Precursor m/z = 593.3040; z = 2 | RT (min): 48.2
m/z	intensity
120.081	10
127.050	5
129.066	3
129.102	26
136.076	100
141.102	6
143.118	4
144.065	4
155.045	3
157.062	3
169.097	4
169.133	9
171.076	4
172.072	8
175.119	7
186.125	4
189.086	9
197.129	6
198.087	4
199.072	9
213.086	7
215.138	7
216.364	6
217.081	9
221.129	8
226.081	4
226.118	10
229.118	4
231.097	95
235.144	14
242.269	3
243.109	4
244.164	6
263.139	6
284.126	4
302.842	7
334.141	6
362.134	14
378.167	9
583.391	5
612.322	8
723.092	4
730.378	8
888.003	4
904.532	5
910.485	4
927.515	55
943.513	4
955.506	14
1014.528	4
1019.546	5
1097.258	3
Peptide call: GNANVRFPVPD [99%]
Calculated mass: 1184.5938 Da | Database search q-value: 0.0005 | Observed mass: 1184.593 Da
Assignments:
231.10 y2
730.38 y6
943.51 y8
1014.53 y9
172.07 b2
243.11 b3
612.32 b6
955.51 b9
213.09 y2-H2O
155.05 b2-NH3
226.08 b3-NH3
927.52 a9
120.08 immonium F

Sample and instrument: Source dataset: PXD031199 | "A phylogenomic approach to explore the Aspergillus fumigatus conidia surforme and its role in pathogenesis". Conditions of this sample: material: conidial surface peptides (trypsin shaving); medium: potato dextrose agar. Enzymatic digestion was performed using trypsin. Analysis was carried out on Q Exactive HF.